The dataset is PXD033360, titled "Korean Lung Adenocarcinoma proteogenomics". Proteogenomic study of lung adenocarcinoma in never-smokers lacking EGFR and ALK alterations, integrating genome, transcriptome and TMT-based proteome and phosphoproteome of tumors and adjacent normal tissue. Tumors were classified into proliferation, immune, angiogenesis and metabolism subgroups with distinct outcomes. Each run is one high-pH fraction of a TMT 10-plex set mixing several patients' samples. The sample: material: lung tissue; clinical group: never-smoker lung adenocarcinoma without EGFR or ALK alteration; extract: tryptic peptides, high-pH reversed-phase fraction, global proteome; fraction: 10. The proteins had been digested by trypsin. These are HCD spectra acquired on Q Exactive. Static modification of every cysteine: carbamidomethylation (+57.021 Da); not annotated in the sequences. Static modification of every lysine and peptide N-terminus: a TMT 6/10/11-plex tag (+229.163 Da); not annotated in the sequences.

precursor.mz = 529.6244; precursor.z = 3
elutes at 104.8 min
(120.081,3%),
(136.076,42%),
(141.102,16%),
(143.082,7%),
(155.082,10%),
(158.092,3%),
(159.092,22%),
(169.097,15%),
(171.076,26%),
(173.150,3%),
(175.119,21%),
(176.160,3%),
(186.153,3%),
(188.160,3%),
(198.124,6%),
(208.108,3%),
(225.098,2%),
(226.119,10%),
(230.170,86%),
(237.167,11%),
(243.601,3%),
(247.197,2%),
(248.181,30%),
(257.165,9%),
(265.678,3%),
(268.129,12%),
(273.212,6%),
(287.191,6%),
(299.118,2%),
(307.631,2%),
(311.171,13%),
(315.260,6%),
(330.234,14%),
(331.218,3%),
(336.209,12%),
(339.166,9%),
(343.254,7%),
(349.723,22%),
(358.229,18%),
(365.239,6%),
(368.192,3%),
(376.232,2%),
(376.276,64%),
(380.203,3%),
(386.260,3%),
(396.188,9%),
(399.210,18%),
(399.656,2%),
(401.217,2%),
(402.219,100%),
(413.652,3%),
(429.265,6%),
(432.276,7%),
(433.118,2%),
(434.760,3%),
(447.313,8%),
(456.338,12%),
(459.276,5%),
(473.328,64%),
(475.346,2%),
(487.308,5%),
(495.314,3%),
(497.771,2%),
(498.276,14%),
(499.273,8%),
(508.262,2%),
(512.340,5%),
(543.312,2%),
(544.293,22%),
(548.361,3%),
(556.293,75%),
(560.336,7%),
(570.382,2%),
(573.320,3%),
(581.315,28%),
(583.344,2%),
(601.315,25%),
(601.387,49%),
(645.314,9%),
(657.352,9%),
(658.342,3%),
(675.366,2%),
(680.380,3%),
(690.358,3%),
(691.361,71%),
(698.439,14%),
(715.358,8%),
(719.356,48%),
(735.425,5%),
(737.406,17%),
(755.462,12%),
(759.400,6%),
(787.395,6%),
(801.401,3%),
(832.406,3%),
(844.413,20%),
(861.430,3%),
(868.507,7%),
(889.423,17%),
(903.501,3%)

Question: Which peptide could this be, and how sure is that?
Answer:
1) GDPGYP(ox)GPAGPK (fairly confident, 90%)

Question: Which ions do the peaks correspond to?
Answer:
  376.276 y1 +K
  473.328 y2 +P
  237.167 y2 2+
  265.678 y3 2+ +G
  601.387 y4 +A
  698.439 y5 +P
  349.723 y5 2+
  755.462 y6 +G
  868.507 y7 +P(ox)
  434.760 y7 2+
  287.191 b1 +G
  402.219 b2 +D
  499.273 b3 +P
  556.293 b4 +G
  719.356 b5 +Y
  832.406 b6 +P(ox)
  889.423 b7 +G
  512.340 y3-H2O
  257.165 y3-NH3 2+
  691.361 a5
  861.430 a7
  141.102 internal PA-CO
  143.082 internal P(ox)G-CO
  155.082 internal PG
  169.097 internal PA
  171.076 internal P(ox)G
  226.119 internal GPA
  268.129 internal P(ox)GP
  339.166 internal P(ox)GPA
  396.188 internal P(ox)GPAG
  136.076 imm(Y)
  230.170 cleaved tag

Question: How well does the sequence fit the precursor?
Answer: Theoretical m/z = 529.6241, thus error = +0.5 ppm.

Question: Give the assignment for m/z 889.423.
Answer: The ion observed at m/z 889.423 is b7. It represents the first 7 residues (GDPGYPG), charge 1+.

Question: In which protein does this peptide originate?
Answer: Collagen alpha-3(VI) chain (COL6A3, P12111), residues 2356 to 2367.

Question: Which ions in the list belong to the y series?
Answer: y1, y2, y3, y4, y5, y6 and y7.